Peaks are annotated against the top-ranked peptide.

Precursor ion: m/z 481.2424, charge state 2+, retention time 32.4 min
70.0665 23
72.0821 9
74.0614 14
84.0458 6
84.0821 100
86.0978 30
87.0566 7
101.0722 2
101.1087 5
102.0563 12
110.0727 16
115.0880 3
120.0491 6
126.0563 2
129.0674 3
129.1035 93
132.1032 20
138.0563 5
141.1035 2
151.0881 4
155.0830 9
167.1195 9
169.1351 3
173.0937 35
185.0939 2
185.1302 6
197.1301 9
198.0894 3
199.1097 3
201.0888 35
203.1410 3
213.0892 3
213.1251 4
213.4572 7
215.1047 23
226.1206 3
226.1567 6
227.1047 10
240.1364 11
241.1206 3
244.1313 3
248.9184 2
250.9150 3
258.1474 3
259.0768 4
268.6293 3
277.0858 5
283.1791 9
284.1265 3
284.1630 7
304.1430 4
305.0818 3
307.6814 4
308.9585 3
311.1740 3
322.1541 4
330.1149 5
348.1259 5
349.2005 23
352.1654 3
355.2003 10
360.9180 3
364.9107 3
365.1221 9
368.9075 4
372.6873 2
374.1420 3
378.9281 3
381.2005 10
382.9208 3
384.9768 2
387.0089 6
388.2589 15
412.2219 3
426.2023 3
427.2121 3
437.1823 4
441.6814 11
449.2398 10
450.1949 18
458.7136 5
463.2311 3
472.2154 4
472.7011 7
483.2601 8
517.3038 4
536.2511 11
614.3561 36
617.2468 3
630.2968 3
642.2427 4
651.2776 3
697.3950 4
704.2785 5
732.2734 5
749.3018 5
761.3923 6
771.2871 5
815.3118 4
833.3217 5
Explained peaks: [(132.10, "y1"), (203.14, "y2"), (388.26, "y4"), (517.30, "y5"), (614.36, "y6"), (307.68, "y6++"), (761.39, "y7"), (381.20, "y7++"), (201.09, "b2"), (348.13, "b3"), (185.13, "y2-H2O"), (697.40, "y7-CH4SO"), (349.20, "y7-CH4SO++"), (372.69, "y7-NH3++"), (284.13, "b3-CH4SO"), (330.11, "b3-H2O"), (173.09, "a2"), (449.24, "parent-CH4SO++"), (355.20, "internal-PEK"), (374.14, "internal-EM[Oxidation]P"), (412.22, "internal-PEKG"), (483.26, "internal-PEKGA"), (70.07, "imm(P)"), (84.05, "imm(E-H2O)"), (84.08, "imm(K-NH3)"), (86.10, "imm(L/I)"), (101.11, "imm(K)"), (102.06, "imm(E)")]
Plausible peptides: {"AEM[Oxidation]PEKGAL": "99%"}
Chemical formula: C40H68N10O15S
Monoisotopic mass: 960.4586 Da
Matched intensity: 47%
Bond coverage: 6 of 8
Species: Homo sapiens

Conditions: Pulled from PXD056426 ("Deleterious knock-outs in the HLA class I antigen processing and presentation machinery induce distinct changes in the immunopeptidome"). Source species: Homo sapiens. Conditions of this sample: strain: HAP1; material: cultured cells; extract: HLA class I immunopeptides (W6/32 immunoprecipitation). Digestion protocol: none (no protease). Instrument = Q Exactive HF; fragmentation = HCD.